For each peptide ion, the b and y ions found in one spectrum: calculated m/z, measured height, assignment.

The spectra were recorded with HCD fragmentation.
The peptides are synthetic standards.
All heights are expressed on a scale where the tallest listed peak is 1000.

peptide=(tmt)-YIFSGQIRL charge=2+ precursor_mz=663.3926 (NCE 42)
[132.102, 30] y1,
[288.203, 190] y2,
[393.234, 1000] b1,
[401.287, 70] y3,
[506.318, 590] b2,
[529.346, 20] y4,
[586.367, 70] y5,
[597.845, 50] b8²⁺,
[653.386, 360] b3,
[673.399, 100] y6,
[740.418, 230] b4,
[797.440, 210] b5,
[820.468, 320] y7,
[925.498, 260] b6,
[933.552, 160] y8,
[1038.582, 70] b7

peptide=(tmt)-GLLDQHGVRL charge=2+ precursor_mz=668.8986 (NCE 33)
[287.192, 90] b1,
[288.203, 40] y2,
[400.276, 140] b2,
[444.293, 60] y4,
[447.256, 60] b6²⁺,
[475.766, 190] b7²⁺,
[513.360, 80] b3,
[525.301, 110] b8²⁺,
[525.806, 80] y9²⁺,
[581.352, 100] y5,
[603.351, 380] b9²⁺,
[628.387, 1000] b4,
[709.410, 830] y6,
[756.445, 130] b5,
[824.437, 60] y7,
[893.504, 60] b6,
[937.521, 100] y8,
[950.526, 40] b7,
[1049.594, 30] b8,
[1050.605, 50] y9

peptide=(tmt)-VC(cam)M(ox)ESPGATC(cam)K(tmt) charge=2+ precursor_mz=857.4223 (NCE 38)
[329.239, 714] b1,
[376.276, 286] y1,
[489.269, 333] b2,
[536.306, 333] y2,
[637.354, 333] y3,
[708.391, 143] y4,
[852.379, 95] b5,
[862.465, 1000] y6,
[949.497, 381] y7,
[1078.540, 95] y8

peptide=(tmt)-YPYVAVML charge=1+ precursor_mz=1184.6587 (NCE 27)
[263.142, 20] y2,
[393.234, 720] b1,
[490.286, 50] b2,
[653.350, 260] b3,
[752.418, 640] b4,
[792.432, 270] y7,
[823.455, 770] b5,
[922.524, 1000] b6,
[1053.564, 480] b7

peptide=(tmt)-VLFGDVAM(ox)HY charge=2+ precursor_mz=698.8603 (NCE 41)
[319.140, 240] y2,
[329.239, 200] b1,
[442.323, 200] b2,
[466.175, 10] y3,
[589.391, 120] b3,
[646.413, 70] b4,
[761.440, 1000] b5,
[860.508, 300] b6,
[931.545, 310] b7,
[1078.580, 10] b8

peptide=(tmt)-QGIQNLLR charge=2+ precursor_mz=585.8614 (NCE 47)
[175.119, 1000] y1,
[288.203, 110] y2,
[358.229, 330] b1,
[401.287, 80] y3,
[415.250, 600] b2,
[515.330, 70] y4,
[528.334, 650] b3,
[643.389, 50] y5,
[656.393, 450] b4,
[756.473, 20] y6,
[770.436, 530] b5,
[813.494, 150] y7,
[883.520, 60] b6

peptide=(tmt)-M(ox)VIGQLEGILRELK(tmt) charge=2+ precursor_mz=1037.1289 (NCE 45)
[376.276, 970] y1,
[377.206, 710] b1,
[476.274, 190] b2,
[489.360, 490] y2,
[529.350, 260] y7²⁺,
[618.402, 570] y3,
[742.954, 110] y11²⁺,
[774.503, 180] y4,
[799.496, 100] y12²⁺,
[887.588, 200] y5,
[1057.693, 1000] y7,
[1186.736, 170] y8,
[1299.820, 240] y9,
[1484.900, 440] y11,
[1597.984, 250] y12

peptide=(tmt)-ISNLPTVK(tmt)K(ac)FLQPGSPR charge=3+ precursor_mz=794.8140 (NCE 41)
[175.119, 190] y1,
[272.172, 270] y2,
[343.254, 600] b1,
[430.286, 330] b2,
[513.278, 820] y5,
[544.329, 1000] b3,
[641.337, 170] y6,
[656.424, 360] b8²⁺,
[657.413, 640] b4,
[714.930, 140] y10²⁺,
[741.476, 390] b9²⁺,
[754.421, 210] y7,
[764.464, 180] y11²⁺,
[815.011, 290] b10²⁺,
[855.514, 160] b6,
[863.514, 410] y13²⁺,
[871.553, 160] b11²⁺,
[901.489, 330] y8,
[1071.595, 260] y9

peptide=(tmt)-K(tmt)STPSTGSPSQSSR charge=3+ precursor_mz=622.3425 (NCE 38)
[175.119, 220] y1,
[294.218, 130] b1²⁺,
[331.167, 100] y6²⁺,
[337.734, 110] b2²⁺,
[349.183, 60] y3,
[388.258, 1000] b3²⁺,
[480.300, 240] b5²⁺,
[530.824, 180] b6²⁺,
[545.760, 120] y11²⁺,
[559.335, 260] b7²⁺,
[564.274, 70] y5,
[602.851, 590] b8²⁺,
[661.326, 330] y6,
[694.893, 160] b10²⁺,
[748.358, 140] y7,
[758.922, 140] b11²⁺,
[775.508, 140] b3,
[802.438, 90] b12²⁺,
[805.380, 240] y8,
[906.428, 190] y9,
[993.460, 160] y10,
[1090.512, 590] y11